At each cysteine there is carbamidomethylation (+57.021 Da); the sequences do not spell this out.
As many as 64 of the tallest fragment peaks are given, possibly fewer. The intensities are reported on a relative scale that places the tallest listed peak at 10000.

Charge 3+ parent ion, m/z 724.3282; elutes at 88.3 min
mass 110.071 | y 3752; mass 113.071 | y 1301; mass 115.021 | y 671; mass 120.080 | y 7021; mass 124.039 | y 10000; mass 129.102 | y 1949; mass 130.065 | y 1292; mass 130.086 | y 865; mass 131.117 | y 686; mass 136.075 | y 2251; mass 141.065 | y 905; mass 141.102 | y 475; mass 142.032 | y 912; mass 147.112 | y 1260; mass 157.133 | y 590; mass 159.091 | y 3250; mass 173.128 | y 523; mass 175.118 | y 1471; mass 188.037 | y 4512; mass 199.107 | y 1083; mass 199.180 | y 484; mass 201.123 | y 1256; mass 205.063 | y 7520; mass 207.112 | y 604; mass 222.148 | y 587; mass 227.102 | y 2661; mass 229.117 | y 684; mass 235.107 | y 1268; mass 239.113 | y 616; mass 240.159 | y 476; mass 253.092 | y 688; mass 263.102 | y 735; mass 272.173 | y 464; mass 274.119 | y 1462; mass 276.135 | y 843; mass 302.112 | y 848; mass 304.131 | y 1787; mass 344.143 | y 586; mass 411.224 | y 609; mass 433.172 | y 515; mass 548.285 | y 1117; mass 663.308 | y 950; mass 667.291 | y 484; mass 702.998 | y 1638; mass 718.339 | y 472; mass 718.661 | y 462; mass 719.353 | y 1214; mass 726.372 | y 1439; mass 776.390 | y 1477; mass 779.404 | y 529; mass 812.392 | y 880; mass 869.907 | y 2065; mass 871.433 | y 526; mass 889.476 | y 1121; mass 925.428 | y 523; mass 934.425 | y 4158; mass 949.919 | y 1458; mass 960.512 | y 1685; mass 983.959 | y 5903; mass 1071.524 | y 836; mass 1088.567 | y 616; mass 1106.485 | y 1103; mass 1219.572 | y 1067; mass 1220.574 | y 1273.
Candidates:
- GM[Oxidation]VEDWDSFQAILDHTYK | high, 99%
Molecular formula: C97H139N23O32S
Calculated monoisotopic mass: 2169.9677 Da
Precursor mass error: -2.3 ppm
Protein: Actin-like protein 6A (ACTL6A, O96019)
Neutral mass: 2169.963 Da
Cleavage: one end was not made by the enzyme
Stretches of unproven order: G1-M2, D7-F9, T16-Y17
Explained peaks:
mass 110.071 | y 3752 | annotation immonium H; mass 113.071 | y 1301 | annotation none; mass 115.021 | y 671 | annotation none; mass 120.080 | y 7021 | annotation immonium F; mass 124.039 | y 10000 | annotation none; mass 129.102 | y 1949 | annotation y1-H2O; mass 130.065 | y 1292 | annotation none; mass 130.086 | y 865 | annotation y1-NH3; mass 131.117 | y 686 | annotation none; mass 136.075 | y 2251 | annotation immonium Y; mass 141.065 | y 905 | annotation b2-CH4SO; mass 141.102 | y 475 | annotation none; mass 142.032 | y 912 | annotation none; mass 147.112 | y 1260 | annotation y1; mass 157.133 | y 590 | annotation none; mass 159.091 | y 3250 | annotation immonium W; mass 173.128 | y 523 | annotation none; mass 175.118 | y 1471 | annotation none; mass 188.037 | y 4512 | annotation none; mass 199.107 | y 1083 | annotation none; mass 199.180 | y 484 | annotation none; mass 201.123 | y 1256 | annotation int. VE-CO; mass 205.063 | y 7520 | annotation b2; mass 207.112 | y 604 | annotation int. SF-CO; mass 222.148 | y 587 | annotation none; mass 227.102 | y 2661 | annotation none; mass 229.117 | y 684 | annotation int. VE; mass 235.107 | y 1268 | annotation int. SF; mass 239.113 | y 616 | annotation int. HT; mass 240.159 | y 476 | annotation none; mass 253.092 | y 688 | annotation int. DH; mass 263.102 | y 735 | annotation none; mass 272.173 | y 464 | annotation none; mass 274.119 | y 1462 | annotation int. DW-CO; mass 276.135 | y 843 | annotation a3; mass 302.112 | y 848 | annotation int. DW; mass 304.131 | y 1787 | annotation b3; mass 344.143 | y 586 | annotation int. VED; mass 411.224 | y 609 | annotation y3; mass 433.172 | y 515 | annotation b4; mass 548.285 | y 1117 | annotation y4; mass 663.308 | y 950 | annotation y5; mass 667.291 | y 484 | annotation none; mass 702.998 | y 1638 | annotation prec-CH4SO^3; mass 718.339 | y 472 | annotation none; mass 718.661 | y 462 | annotation none; mass 719.353 | y 1214 | annotation y12^2; mass 726.372 | y 1439 | annotation none; mass 776.390 | y 1477 | annotation y6; mass 779.404 | y 529 | annotation none; mass 812.392 | y 880 | annotation y13^2; mass 869.907 | y 2065 | annotation y14^2; mass 871.433 | y 526 | annotation none; mass 889.476 | y 1121 | annotation y7; mass 925.428 | y 523 | annotation y15-H2O^2; mass 934.425 | y 4158 | annotation y15^2; mass 949.919 | y 1458 | annotation none; mass 960.512 | y 1685 | annotation y8; mass 983.959 | y 5903 | annotation y16^2; mass 1071.524 | y 836 | annotation none; mass 1088.567 | y 616 | annotation y9; mass 1106.485 | y 1103 | annotation none; mass 1219.572 | y 1067 | annotation none; mass 1220.574 | y 1273 | annotation none.

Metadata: Biological source: Homo sapiens. Conditions of this sample: strain: Expi293F; material: purified recombinant PBAF complex bound to acetylated nucleosome; treatment: DSS cross-linking with ADP-BeF3. The proteins were cleaved with trypsin. Mass spectrometer: Q Exactive. Fragmentation method: HCD.